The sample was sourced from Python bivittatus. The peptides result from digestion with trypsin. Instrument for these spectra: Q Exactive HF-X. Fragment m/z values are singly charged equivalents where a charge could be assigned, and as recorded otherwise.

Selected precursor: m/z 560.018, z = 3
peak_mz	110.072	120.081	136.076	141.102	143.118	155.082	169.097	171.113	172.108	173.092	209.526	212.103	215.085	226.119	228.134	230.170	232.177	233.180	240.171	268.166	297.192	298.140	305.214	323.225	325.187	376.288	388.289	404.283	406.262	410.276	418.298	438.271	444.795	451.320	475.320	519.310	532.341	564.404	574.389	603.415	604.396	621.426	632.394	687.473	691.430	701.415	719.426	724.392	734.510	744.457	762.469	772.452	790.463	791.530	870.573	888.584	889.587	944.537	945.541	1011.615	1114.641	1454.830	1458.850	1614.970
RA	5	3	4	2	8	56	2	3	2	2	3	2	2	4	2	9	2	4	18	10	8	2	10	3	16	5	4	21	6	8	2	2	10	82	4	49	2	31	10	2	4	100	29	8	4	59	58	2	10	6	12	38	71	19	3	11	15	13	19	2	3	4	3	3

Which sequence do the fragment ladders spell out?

Neutral mass 1677.032 Da (precursor m/z 560.018, 3+).

For the y series, read from the C-terminus and start from water plus a proton (19.018):
y1 451.320: +432.302 = K(+304.21)
y2 564.404: +113.084 = L/I
y3 621.426: +57.022 = G
y4 734.510: +113.084 = L/I
y5 791.530: +57.020 = G
y6 888.584: +97.054 = P
From the end of the y ladder to the whole peptide (MH+): 789.46 = a gap, left open

The b ions, taken from the N-terminus, build up from a proton (1.007):
b1 404.283: +403.276 = V with the terminal +304.21
b2 519.310: +115.027 = D
b3 632.394: +113.084 = L/I
b4 719.426: +87.032 = S
b5 790.463: +71.037 = A
b7 944.537: +154.074 = a gap that could be G + P
b9 1114.641: +170.104 = a gap that could be A + V, or G + L/I
Step from the final b ion to the whole peptide (MH+ - H2O): 545.39 = a gap that could be K(+304.21) + L/I

The matched sequence, (+304.21)-VDISAPGIGLK(+304.21), has a theoretical mass of 1677.032 Da. Telling L from I takes more than these masses.

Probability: 0.99
What each peak is: 621.426: y3; 451.320: y1; 790.463: b5; 701.415: b4-H2O; 719.426: b4; 155.082: int PG; 519.310: b2; 772.452: b5-H2O; 564.404: y2; 632.394: b3; 404.283: b1; 791.530: y5; 325.187: int PGIG; 944.537: b7; 762.469: a5; 888.584: y6; 444.795: y6++; 268.166: int PGI; 734.510: y4; 305.214: intact tag; 143.118: int GI-CO; 376.288: a1; 226.119: int APG; 691.430: a4; 604.396: a3; 171.113: int GI; 1114.641: b9; 438.271: int PGIGL; 169.097: int AP; 228.134: int GIG; 141.102: int AP-CO; 603.415: y3-H2O